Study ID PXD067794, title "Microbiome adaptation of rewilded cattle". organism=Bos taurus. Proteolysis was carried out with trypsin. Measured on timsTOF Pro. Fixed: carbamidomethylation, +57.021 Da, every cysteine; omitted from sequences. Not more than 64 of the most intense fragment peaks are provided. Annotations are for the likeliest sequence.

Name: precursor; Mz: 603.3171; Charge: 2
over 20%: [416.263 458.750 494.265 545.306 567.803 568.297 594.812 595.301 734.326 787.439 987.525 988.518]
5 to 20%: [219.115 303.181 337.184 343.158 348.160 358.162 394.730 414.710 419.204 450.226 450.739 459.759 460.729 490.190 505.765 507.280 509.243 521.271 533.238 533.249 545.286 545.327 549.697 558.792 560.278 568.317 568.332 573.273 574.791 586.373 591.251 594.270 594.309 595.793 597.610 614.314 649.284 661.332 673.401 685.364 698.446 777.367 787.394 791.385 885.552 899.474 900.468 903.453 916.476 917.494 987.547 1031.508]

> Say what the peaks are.
y2 303.181
y3 416.263
y4 545.306
y5 673.401
y6 787.439
y7 916.476
y7++ 458.750
y8 987.525
y8++ 494.265
y9++ 567.803
b2 219.115
b5 533.238
b6 661.332
b8 903.453
b9 1031.508
y7-NH3 899.474
y7-NH3++ 450.226
y9-H2O++ 558.792
parent-H2O++ 594.309
parent-NH3++ 594.812

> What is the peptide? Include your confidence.
1. AFAENKEIQR, near certain, 99%

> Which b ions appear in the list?
b2, b5, b6, b8 and b9.

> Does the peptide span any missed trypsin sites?
Yes, 1; the enzyme did not cut after K6.